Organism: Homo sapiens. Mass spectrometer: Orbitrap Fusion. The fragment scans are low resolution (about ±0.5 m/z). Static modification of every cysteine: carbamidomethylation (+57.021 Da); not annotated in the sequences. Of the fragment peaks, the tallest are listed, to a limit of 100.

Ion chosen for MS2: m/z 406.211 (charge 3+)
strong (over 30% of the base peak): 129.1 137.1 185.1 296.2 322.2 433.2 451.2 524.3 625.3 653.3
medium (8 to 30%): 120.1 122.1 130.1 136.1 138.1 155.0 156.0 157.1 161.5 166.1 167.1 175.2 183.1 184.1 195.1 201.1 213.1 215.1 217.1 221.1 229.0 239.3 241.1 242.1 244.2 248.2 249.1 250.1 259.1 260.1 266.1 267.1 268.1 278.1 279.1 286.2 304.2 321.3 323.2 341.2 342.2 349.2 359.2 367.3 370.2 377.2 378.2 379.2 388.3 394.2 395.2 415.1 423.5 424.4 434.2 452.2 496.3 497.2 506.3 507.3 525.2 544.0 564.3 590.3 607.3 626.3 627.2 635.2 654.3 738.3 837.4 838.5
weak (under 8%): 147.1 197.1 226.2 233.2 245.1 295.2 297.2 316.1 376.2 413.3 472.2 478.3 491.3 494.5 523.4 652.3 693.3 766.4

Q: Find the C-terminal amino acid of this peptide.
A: Arginine [R].

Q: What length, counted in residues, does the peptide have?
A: Number of residues: 9.

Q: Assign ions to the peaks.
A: 185.1 = y(1) +R(+10), 322.2 = y(2) +H, 451.2 = y(3) +E, 564.3 = y(4) +L, 693.3 = y(5) +E, 296.2 = b(2) +ER(+10), 395.2 = b(3) +V, 524.3 = b(4) +E, 653.3 = b(5) +E, 766.4 = b(6) +L, 167.1 = y(1)-H2O, 304.2 = y(2)-H2O, 433.2 = y(3)-H2O, 278.1 = b(2)-H2O, 279.1 = b(2)-NH3, 377.2 = b(3)-H2O, 367.3 = a(3), 452.2 = y(3) isotope, 525.2 = b(4) isotope, 654.3 = b(5) isotope

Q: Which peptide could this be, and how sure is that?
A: ER(+10)VEELEHR(+10) (prob. 0.99)

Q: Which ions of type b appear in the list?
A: b2, b3, b4, b5 and b6.

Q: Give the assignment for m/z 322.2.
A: The peak at m/z 322.2 comes from y(2), that is, the last 2 residues (HR), charge 1+.

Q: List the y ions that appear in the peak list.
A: y1, y2, y3, y4 and y5.